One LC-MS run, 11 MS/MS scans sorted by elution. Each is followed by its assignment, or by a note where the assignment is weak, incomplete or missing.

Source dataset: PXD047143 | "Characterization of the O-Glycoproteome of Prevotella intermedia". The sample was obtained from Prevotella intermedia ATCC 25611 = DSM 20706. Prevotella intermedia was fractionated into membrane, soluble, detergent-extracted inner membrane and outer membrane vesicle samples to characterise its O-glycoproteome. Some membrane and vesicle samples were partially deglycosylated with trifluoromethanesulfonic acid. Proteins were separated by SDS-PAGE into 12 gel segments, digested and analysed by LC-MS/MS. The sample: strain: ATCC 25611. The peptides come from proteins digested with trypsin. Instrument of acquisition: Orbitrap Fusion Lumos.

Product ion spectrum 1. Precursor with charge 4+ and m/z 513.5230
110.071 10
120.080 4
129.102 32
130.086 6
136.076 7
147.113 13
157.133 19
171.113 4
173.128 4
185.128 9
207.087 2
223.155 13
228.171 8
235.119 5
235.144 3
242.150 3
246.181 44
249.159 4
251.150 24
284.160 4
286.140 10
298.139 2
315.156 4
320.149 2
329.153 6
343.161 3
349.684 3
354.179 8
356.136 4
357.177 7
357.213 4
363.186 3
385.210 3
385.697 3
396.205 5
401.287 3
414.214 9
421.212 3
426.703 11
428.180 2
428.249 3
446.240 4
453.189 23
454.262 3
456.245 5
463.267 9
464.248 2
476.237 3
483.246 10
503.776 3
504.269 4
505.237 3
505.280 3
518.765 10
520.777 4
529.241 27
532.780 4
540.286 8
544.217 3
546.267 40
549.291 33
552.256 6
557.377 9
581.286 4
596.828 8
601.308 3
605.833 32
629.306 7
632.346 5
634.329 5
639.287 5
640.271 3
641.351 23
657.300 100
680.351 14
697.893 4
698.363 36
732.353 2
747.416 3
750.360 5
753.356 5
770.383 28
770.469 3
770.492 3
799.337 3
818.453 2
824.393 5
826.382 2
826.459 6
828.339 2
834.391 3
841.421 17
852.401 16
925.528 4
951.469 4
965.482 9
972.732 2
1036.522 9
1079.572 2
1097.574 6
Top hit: HIYDQLALGDVKPHW[+31.9898]VK, probable
Precursor mass error: -0.3 ppm
Explained intensity: 73%
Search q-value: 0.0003
Peak assignments: 110.07 is Imm-H, 129.10 is y1-H2O, 130.09 is y1-NH3, 136.08 is Imm-Y, 147.11 is y1, 157.13 is internal-LA-CO, 171.11 is internal-LG, 185.13 is internal-LA, 223.16 is a2, 228.17 is y2-H2O, 235.12 is internal-PH, 242.15 is internal-QL, 246.18 is y2, 251.15 is b2, 286.14 is internal-LGD, 320.15 is b5-H2O²⁺, 329.15 is b5²⁺, 349.68 is y5²⁺, 356.14 is internal-HW[+31.9898], 357.18 is internal-DQL, 385.21 is internal-LGDV, 385.70 is b6²⁺, 396.21 is b3-H2O, 414.21 is b3, 421.21 is b7²⁺, 446.24 is y3-H2O, 453.19 is internal-PHW[+31.9898], 463.27 is y7²⁺, 464.25 is y3, 520.78 is y8²⁺, 529.24 is b4, 540.29 is y9-H2O²⁺, 549.29 is y9²⁺, 552.26 is internal-PHW[+31.9898]V, 581.29 is internal-KPHW[+31.9898], 596.83 is y10-H2O²⁺, 601.31 is y4, 605.83 is y10²⁺, 629.31 is a5, 632.35 is y11-H2O²⁺, 639.29 is b5-H2O, 640.27 is b5-NH3, 641.35 is y11²⁺, 657.30 is b5, 697.89 is y12²⁺, 698.36 is y5, 753.36 is b6-NH3, 770.38 is b6, 824.39 is b7-NH3, 826.46 is y6, 841.42 is b7, 925.53 is y7, 1079.57 is y9-H2O, 1097.57 is y9

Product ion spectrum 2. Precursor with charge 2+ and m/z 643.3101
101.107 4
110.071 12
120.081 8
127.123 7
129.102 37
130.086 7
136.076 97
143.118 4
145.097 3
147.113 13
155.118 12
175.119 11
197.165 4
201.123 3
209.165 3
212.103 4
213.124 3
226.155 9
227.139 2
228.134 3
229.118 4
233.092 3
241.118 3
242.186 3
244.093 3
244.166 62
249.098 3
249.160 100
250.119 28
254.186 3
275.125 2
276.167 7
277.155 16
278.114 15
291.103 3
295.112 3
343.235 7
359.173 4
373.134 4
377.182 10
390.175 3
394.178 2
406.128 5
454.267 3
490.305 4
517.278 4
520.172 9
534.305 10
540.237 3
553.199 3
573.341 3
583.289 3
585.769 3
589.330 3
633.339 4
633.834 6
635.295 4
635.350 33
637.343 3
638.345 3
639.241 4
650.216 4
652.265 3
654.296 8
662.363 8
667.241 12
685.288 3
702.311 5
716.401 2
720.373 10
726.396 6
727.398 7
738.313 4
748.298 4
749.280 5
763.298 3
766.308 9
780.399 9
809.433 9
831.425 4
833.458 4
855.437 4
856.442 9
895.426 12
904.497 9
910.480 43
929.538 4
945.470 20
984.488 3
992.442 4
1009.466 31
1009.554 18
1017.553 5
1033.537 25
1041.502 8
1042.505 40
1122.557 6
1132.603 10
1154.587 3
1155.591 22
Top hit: YLNDE[+14.0157]M[+15.9949]FVPK, probable
Precursor mass error: -0.3 ppm
Explained intensity: 47%
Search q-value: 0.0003
Peak assignments: 101.11 is Imm-K, 120.08 is Imm-F, 129.10 is y1-H2O, 130.09 is y1-NH3, 136.08 is Imm-Y, 147.11 is y1, 226.16 is y2-H2O, 227.14 is y2-NH3, 244.17 is y2, 249.16 is a2, 277.16 is b2, 343.24 is y3, 373.13 is internal-NDE[+14.0157], 394.18 is internal-M[+15.9949]FV, 406.13 is internal-DE[+14.0157]M[+15.9949], 490.31 is y4, 520.17 is internal-NDE[+14.0157]M[+15.9949], 553.20 is internal-DE[+14.0157]M[+15.9949]F, 573.34 is y5-CH4SO, 637.34 is y5, 716.40 is y6-CH4SO, 780.40 is y6, 831.43 is y7-CH4SO, 895.43 is y7, 945.47 is y8-CH4SO, 992.44 is y8-NH3, 1009.47 is y8, 1122.56 is y9

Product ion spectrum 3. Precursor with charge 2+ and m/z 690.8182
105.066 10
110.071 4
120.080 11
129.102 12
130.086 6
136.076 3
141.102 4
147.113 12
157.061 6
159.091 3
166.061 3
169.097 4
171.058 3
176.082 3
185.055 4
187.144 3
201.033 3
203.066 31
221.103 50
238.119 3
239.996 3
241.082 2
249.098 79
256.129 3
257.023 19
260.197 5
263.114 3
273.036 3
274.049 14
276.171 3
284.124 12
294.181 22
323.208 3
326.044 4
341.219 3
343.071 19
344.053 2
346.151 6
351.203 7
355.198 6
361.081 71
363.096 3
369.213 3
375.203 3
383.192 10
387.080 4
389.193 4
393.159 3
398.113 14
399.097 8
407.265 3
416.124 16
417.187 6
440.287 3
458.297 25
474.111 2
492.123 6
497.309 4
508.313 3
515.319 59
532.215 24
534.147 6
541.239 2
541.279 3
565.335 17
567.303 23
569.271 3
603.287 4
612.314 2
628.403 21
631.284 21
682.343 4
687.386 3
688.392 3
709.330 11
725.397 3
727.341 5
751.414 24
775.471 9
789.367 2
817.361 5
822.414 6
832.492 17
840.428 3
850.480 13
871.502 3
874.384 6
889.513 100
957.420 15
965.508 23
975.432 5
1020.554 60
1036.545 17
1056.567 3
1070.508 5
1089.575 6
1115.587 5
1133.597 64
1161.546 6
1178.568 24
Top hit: SN[-17.0265]C[+57.0215]M[+15.9949]GGFIGPTIK, favoured
Peak assignments: 120.08 is Imm-F, 129.10 is y1-H2O, 130.09 is y1-NH3, 147.11 is y1, 157.06 is a2, 185.06 is b2, 238.12 is internal-GPT-H2O, 256.13 is internal-GPT, 260.20 is y2, 369.21 is internal-IGPT, 375.20 is internal-GGFI, 440.29 is y4-H2O, 458.30 is y4, 474.11 is b4-H2O, 492.12 is b4, 497.31 is y5-H2O, 515.32 is y5, 628.40 is y6, 775.47 is y7, 832.49 is y8, 871.50 is y9-H2O, 889.51 is y9, 1036.55 is y10, 1178.57 is y11-H2O

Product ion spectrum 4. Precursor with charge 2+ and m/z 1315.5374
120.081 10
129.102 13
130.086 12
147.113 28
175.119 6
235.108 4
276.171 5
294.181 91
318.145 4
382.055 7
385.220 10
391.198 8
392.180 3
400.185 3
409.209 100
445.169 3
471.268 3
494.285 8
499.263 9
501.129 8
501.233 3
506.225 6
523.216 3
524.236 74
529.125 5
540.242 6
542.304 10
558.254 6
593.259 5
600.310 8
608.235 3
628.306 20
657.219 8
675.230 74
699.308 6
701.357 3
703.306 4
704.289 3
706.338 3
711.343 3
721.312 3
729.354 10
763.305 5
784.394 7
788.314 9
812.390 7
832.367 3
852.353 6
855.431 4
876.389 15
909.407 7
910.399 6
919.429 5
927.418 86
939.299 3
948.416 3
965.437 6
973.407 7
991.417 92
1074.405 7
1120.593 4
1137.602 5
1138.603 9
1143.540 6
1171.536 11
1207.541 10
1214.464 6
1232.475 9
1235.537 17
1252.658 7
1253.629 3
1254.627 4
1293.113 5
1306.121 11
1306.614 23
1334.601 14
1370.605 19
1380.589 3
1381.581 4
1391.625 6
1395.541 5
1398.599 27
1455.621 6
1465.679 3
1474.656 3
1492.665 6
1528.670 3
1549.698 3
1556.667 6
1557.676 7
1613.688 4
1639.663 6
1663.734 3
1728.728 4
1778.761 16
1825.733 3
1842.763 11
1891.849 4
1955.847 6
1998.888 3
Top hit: IDRNETM[+15.9949]DPFYGTGNDIC[+47.9847]DDFK, probable
Precursor mass error: +0.7 ppm
Explained intensity: 81%
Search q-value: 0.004
Peak assignments: 120.08 is Imm-F, 129.10 is y1-H2O, 130.09 is y1-NH3, 147.11 is y1, 276.17 is y2-H2O, 294.18 is y2, 382.06 is internal-C[+47.9847]DD, 385.22 is b3, 391.20 is y3-H2O, 392.18 is y3-NH3, 400.19 is internal-GNDI, 409.21 is y3, 471.27 is a4, 499.26 is b4, 506.23 is y4-H2O, 523.22 is internal-DPFY, 524.24 is y4, 529.13 is internal-C[+47.9847]DDF, 600.31 is a5, 628.31 is b5, 657.22 is y5-H2O, 675.23 is y5, 701.36 is a6, 711.34 is b6-H2O, 729.35 is b6, 788.31 is y6, 812.39 is b7-CH4SO, 876.39 is b7, 927.42 is b8-CH4SO, 973.41 is b8-H2O, 991.42 is b8, 1074.41 is y9, 1171.54 is b10-CH4SO, 1207.54 is a10, 1214.46 is y11-H2O, 1232.48 is y11, 1235.54 is b10, 1334.60 is b11-CH4SO, 1370.61 is a11, 1380.59 is b11-H2O, 1381.58 is b11-NH3, 1391.63 is b12-CH4SO, 1395.54 is y12, 1398.60 is b11, 1455.62 is b12, 1492.67 is b13-CH4SO, 1528.67 is a13, 1549.70 is b14-CH4SO, 1556.67 is b13, 1557.68 is b13 isotope, 1613.69 is b14, 1639.66 is y14, 1663.73 is b15-CH4SO, 1778.76 is b16-CH4SO, 1825.73 is b16-NH3, 1842.76 is b16, 1891.85 is b17-CH4SO, 1955.85 is b17

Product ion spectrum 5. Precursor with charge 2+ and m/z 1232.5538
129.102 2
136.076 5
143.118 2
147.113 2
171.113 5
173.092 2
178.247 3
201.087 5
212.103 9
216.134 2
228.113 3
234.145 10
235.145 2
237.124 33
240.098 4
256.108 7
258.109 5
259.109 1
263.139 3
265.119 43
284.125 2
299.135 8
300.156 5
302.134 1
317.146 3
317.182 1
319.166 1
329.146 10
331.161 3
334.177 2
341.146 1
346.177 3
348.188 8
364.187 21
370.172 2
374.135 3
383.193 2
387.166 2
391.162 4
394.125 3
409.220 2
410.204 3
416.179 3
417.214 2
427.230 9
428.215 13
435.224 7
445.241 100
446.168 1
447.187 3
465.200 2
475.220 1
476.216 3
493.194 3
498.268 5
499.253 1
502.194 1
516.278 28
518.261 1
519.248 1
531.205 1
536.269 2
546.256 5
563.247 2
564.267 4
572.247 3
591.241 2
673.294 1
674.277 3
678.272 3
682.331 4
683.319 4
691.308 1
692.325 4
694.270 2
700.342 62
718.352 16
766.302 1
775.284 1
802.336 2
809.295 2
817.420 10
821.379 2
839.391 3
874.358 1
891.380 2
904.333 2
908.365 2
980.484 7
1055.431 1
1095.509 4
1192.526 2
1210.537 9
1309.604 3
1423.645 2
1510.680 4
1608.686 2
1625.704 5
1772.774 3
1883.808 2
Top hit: TYVAEQFDSNVDDYVW[+15.9949]APNSK, probable
Precursor mass error: +2.6 ppm
Explained intensity: 85%
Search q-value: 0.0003
Peak assignments: 129.10 is y1-H2O, 136.08 is Imm-Y, 143.12 is internal-VA-CO, 147.11 is y1, 171.11 is internal-VA, 173.09 is internal-AE-CO, 201.09 is internal-AE, 212.10 is internal-PN, 216.13 is y2-H2O, 234.15 is y2, 235.15 is internal-YV-CO, 237.12 is a2, 240.10 is internal-EQ-H2O, 258.11 is internal-EQ, 263.14 is internal-YV, 265.12 is b2, 299.14 is internal-PNS, 300.16 is internal-VAE, 329.15 is internal-AEQ, 331.16 is y3-NH3, 334.18 is internal-YVA, 346.18 is b3-H2O, 348.19 is y3, 364.19 is b3, 370.17 is internal-APNS, 391.16 is internal-QFD, 394.13 is internal-DDY, 416.18 is internal-DSNV, 417.21 is b4-H2O, 427.23 is y4-H2O, 428.22 is y4-NH3, 435.22 is b4, 445.24 is y4, 476.22 is internal-AEQF, 493.19 is internal-VDDY, 498.27 is y5-H2O, 499.25 is y5-NH3, 516.28 is y5, 536.27 is a5, 546.26 is b5-H2O, 564.27 is b5, 692.33 is b6, 700.34 is y6-H2O, 718.35 is y6, 817.42 is y7, 821.38 is b7-H2O, 839.39 is b7, 980.48 is y8, 1095.51 is y9, 1192.53 is y10-H2O, 1210.54 is y10, 1309.60 is y11, 1423.65 is y12, 1510.68 is y13, 1608.69 is y14-NH3, 1625.70 is y14, 1772.77 is y15, 1883.81 is y16-NH3

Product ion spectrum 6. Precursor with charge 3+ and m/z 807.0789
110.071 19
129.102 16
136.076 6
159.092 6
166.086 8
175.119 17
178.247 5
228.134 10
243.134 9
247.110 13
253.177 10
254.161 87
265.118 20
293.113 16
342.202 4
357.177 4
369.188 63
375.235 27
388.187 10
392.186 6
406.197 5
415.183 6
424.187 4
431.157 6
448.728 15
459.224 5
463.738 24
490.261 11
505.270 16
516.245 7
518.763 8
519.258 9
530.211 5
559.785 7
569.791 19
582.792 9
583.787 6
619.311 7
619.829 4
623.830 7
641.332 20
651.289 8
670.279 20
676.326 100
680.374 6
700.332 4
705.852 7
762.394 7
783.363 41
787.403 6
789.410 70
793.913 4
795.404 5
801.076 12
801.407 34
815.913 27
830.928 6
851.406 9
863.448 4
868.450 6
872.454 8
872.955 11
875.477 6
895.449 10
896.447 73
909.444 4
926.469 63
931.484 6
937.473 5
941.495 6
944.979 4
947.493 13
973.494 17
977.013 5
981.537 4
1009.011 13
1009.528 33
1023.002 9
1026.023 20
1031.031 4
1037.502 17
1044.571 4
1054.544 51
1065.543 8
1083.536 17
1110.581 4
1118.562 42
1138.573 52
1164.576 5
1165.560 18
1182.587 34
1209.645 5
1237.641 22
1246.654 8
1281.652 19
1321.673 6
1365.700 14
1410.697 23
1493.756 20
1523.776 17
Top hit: RPN[+0.9840]GEDLIIEVQQHIGEDTVR, secure
Precursor mass error: +0.4 ppm
Explained intensity: 75%
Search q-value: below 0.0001
Peak assignments: 110.07 is Imm-H, 175.12 is y1, 228.13 is internal-VQ, 243.13 is internal-IE, 254.16 is b2, 342.20 is internal-DLI, 357.18 is internal-EVQ, 369.19 is b3, 375.24 is y3, 392.19 is b7²⁺, 415.18 is internal-GEDL, 448.73 is b8²⁺, 463.74 is y8²⁺, 490.26 is y4, 505.27 is b9²⁺, 518.76 is y9-H2O²⁺, 519.26 is y9-NH3²⁺, 569.79 is b10²⁺, 582.79 is y10-H2O²⁺, 619.31 is y5, 641.33 is y11²⁺, 670.28 is b6, 676.33 is y6, 705.85 is y12²⁺, 762.39 is y13²⁺, 783.36 is b7, 789.41 is y7, 801.08 is precursor-H2O³⁺, 801.41 is precursor-NH3³⁺, 815.91 is b14²⁺, 863.45 is b15-H2O²⁺, 868.45 is a8, 872.45 is b15²⁺, 872.96 is b15²⁺ isotope, 875.48 is y15²⁺, 896.45 is b8, 909.44 is y8-NH3, 926.47 is y8, 981.54 is a9, 1009.53 is b9, 1023.00 is b18²⁺, 1026.02 is y18²⁺, 1037.50 is y9-NH3, 1083.54 is y19²⁺, 1110.58 is a10, 1138.57 is b10, 1164.58 is y10-H2O, 1165.56 is y10-NH3, 1182.59 is y10, 1209.65 is a11, 1237.64 is b11, 1281.65 is y11, 1365.70 is b12, 1410.70 is y12, 1493.76 is b13, 1523.78 is y13

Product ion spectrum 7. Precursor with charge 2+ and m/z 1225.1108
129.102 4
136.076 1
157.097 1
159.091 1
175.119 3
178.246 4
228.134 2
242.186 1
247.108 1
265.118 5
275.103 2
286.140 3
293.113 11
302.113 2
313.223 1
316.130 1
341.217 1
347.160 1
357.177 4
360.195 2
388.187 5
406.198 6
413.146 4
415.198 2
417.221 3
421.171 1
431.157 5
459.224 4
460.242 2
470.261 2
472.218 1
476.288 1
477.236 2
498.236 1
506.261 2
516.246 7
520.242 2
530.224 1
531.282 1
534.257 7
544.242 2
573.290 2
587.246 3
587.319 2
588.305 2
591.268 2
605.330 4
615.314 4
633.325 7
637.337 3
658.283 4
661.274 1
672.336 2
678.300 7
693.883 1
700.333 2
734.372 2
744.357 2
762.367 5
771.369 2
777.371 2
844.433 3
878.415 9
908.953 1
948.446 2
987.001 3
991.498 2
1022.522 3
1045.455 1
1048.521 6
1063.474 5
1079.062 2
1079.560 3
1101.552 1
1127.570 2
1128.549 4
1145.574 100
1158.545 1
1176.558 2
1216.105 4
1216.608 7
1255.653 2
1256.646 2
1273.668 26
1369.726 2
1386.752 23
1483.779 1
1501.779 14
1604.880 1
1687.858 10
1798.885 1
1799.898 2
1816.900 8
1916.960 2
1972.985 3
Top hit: unidentified

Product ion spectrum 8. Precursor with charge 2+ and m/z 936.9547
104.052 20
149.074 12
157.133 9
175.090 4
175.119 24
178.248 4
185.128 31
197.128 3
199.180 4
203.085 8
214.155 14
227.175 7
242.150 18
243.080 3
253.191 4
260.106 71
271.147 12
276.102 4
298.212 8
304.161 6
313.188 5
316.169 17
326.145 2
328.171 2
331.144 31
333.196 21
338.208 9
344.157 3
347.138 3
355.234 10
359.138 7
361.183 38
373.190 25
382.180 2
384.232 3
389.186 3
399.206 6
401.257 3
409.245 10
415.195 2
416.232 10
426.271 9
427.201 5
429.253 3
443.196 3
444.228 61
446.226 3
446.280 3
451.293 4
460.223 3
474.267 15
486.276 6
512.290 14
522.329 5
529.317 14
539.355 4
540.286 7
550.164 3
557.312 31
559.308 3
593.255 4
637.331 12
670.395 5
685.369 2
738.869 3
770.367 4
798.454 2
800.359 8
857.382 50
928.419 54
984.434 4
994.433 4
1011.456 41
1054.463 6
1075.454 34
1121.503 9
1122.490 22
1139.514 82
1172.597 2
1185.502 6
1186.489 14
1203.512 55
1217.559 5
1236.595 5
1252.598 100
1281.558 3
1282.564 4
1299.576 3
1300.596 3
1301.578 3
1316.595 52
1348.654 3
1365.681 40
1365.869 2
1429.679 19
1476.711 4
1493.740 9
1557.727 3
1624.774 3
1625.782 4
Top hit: LAMQIIQM[+15.9949]AGM[+31.9898]YLGER, probable
Precursor mass error: +0.3 ppm
Explained intensity: 81%
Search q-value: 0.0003
Peak assignments: 104.05 is Imm-M, 157.13 is a2, 175.09 is internal-AM-CO, 175.12 is y1, 185.13 is b2, 199.18 is internal-II-CO, 203.09 is internal-AM, 214.16 is internal-QI-CO, 227.18 is internal-II, 242.15 is internal-QI, 260.11 is internal-MQ, 276.10 is internal-QM[+15.9949], 304.16 is y2, 316.17 is b3, 331.14 is internal-AMQ, 344.16 is y3-NH3, 347.14 is internal-QM[+15.9949]A, 355.23 is internal-QII, 361.18 is y3, 373.19 is internal-MQI, 389.19 is internal-IQM[+15.9949], 416.23 is a4, 427.20 is b4-NH3, 444.23 is b4, 460.22 is internal-IQM[+15.9949]A, 474.27 is y4, 486.28 is internal-MQII, 529.32 is a5, 540.29 is b5-NH3, 557.31 is b5, 593.26 is y10-H2O²⁺, 637.33 is y5, 670.40 is b6, 770.37 is y13-H2O²⁺, 798.45 is b7, 800.36 is y6, 857.38 is y7, 928.42 is y8, 1011.46 is y9-CH4SO, 1075.45 is y9, 1139.51 is y10-CH4SO, 1185.50 is y10-H2O, 1186.49 is y10-NH3, 1203.51 is y10, 1252.60 is y11-CH4SO, 1299.58 is y11-NH3, 1316.60 is y11, 1365.68 is y12-CH4SO, 1429.68 is y12, 1493.74 is y13-CH4SO, 1557.73 is y13, 1624.77 is y14-CH4SO, 1625.78 is y14-CH4SO isotope

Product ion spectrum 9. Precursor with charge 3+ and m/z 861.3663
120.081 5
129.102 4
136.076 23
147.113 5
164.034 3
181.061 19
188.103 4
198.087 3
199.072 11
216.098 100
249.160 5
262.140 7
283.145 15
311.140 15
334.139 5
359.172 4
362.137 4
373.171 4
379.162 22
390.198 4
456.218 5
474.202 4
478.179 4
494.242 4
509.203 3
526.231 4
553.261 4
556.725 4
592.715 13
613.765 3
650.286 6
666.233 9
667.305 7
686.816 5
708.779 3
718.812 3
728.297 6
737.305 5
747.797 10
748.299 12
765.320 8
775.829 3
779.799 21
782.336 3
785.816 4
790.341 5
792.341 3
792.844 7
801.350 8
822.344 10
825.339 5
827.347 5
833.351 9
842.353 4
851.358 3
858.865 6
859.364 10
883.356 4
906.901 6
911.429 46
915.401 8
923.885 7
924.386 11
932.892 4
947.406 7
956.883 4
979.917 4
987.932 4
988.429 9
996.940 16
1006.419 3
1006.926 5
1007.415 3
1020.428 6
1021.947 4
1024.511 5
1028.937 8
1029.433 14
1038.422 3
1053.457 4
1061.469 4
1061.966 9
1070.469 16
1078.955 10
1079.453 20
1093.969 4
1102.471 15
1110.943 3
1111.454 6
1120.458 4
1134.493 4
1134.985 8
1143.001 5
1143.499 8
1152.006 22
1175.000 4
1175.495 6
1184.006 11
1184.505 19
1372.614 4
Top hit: SQYFYIDNDM[+15.9949]INIPFNYQDK with a calcium ion in place of two protons (+37.947 Da); the site is not settled, probable
Peak assignments: 120.08 is Imm-F, 129.10 is y1-H2O, 136.08 is Imm-Y, 147.11 is y1, 188.10 is a2, 198.09 is b2-H2O, 199.07 is b2-NH3, 216.10 is b2, 262.14 is y2, 283.15 is internal-YF-CO, 311.14 is internal-YF, 359.17 is internal-PFN, 362.14 is b3-NH3, 373.17 is y3-NH3, 379.16 is b3, 390.20 is y3, 456.22 is y7²⁺, 474.20 is internal-YFY, 509.20 is b4-NH3, 526.23 is b4, 553.26 is y4, 650.29 is y5-NH3, 667.31 is y5, 765.32 is internal-PFNYQD, 801.35 is y13-CH4SO²⁺, 833.35 is y13²⁺, 911.43 is y7, 915.40 is y15-CH4SO²⁺, 947.41 is y15²⁺, 996.94 is y16-CH4SO²⁺, 1020.43 is y16-NH3²⁺, 1024.51 is y8, 1028.94 is y16²⁺, 1029.43 is y16²⁺ isotope, 1070.47 is y17-CH4SO²⁺, 1102.47 is y17²⁺, 1152.01 is y18-CH4SO²⁺, 1175.00 is y18-H2O²⁺, 1175.50 is y18-NH3²⁺, 1184.01 is y18²⁺, 1184.51 is y18²⁺ isotope

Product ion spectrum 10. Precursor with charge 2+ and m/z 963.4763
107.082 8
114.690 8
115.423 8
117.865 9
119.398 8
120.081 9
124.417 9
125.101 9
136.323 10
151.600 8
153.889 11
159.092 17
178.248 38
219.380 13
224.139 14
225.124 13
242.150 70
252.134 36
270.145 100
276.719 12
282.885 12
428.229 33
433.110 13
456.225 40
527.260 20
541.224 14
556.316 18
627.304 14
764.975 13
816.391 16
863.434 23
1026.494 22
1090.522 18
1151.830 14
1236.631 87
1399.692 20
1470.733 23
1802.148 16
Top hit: [+42.0106]-NLWAYPLYGSYYFVK, probable
Precursor mass error: -1.0 ppm
Explained intensity: 63%
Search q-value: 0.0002
Peak assignments: 120.08 is Imm-F, 159.09 is Imm-W, 242.15 is a2, 252.13 is b2-H2O, 270.15 is b2, 428.23 is a3, 456.23 is b3, 527.26 is b4, 556.32 is y4, 863.43 is y7, 1026.49 is y8, 1236.63 is y10, 1399.69 is y11, 1470.73 is y12

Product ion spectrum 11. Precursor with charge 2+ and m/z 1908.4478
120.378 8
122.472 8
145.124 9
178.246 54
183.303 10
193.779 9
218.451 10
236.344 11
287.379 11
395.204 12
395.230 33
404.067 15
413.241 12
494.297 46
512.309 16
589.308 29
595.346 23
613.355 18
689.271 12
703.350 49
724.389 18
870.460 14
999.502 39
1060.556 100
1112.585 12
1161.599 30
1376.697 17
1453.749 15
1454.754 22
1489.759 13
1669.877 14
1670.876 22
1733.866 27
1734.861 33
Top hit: [+42.0106]-VGLTVTEQELQNVLNEGTDPM[+15.9949]LSQTPFINQQTGR, uncertain
Peak assignments: 395.23 is b4-H2O, 413.24 is b4, 494.30 is b5-H2O, 512.31 is b5, 589.31 is y5, 595.35 is b6-H2O, 613.36 is b6, 703.35 is y6, 724.39 is b7-H2O, 870.46 is b8, 999.50 is b9, 1060.56 is y9, 1112.59 is b10, 1161.60 is y10, 1376.70 is y12, 1453.75 is b13, 1454.75 is b13 isotope, 1669.88 is y15-CH4SO, 1670.88 is y15-CH4SO isotope, 1733.87 is y15, 1734.86 is y15 isotope